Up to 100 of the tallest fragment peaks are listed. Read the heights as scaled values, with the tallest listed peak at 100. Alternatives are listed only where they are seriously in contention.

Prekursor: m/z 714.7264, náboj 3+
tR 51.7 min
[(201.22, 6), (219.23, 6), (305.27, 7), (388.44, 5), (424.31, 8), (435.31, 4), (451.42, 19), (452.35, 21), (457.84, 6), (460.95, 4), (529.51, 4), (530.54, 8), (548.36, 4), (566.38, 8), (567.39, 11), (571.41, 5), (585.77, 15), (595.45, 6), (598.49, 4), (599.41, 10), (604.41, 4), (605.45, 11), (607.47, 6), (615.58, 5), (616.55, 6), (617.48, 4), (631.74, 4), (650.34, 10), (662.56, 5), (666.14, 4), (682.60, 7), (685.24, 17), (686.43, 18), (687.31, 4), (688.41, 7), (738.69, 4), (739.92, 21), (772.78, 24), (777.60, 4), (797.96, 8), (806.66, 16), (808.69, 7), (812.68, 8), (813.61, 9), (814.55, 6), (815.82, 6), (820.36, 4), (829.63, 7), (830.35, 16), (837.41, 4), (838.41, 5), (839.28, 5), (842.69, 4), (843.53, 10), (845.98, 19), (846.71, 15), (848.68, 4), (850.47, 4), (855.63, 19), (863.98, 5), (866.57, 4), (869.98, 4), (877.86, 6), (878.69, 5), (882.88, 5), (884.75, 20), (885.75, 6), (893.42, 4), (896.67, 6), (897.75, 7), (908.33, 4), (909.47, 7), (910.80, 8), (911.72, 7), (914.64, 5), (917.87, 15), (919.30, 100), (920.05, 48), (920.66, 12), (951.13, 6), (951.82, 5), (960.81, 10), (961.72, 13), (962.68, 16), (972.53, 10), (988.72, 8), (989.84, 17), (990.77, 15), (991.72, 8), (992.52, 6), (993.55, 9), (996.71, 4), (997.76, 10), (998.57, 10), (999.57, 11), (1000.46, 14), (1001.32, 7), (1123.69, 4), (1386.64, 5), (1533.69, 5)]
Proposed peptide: [iTRAQ8plex]-FFDEESYSLLRK[iTRAQ8plex]
P(correct): 99%
Alternative assignments: nothing close
Formula: C85[13C]14H152N22[15N]2O28 | Mass error: -2.1 ppm | Share of listed intensity explained: 21% | Bond coverage: 7 of 11 | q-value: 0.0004 | From protein: Translocon-associated protein subunit delta (Ssr4, Q07984) | Location: 106-117 | Observed mass: 2141.157 Da
Matched peaks:
m/z 424.31: a1
m/z 451.42: y1
m/z 452.35: b1
m/z 571.41: a2
m/z 585.77: y7(2+)
m/z 599.41: b2
m/z 607.47: y2
m/z 650.34: y8(2+)
m/z 686.43: a3
m/z 772.78: y10(2+)
m/z 843.53: b4
m/z 845.98: y11(2+)
m/z 846.71: b11(2+)
m/z 920.66: y5
m/z 972.53: b5

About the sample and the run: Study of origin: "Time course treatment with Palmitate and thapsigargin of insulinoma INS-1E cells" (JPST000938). Taxonomy: Rattus rattus. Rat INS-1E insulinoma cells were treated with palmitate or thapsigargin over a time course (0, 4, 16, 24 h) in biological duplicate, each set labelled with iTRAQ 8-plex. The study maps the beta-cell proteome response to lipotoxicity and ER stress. The sample: material: INS-1E insulinoma cells; strain: INS-1E. Digestion protease: trypsin. Run on LTQ Orbitrap Velos, fragmented with CID. MS2 resolution: low (0.5 m/z tolerance).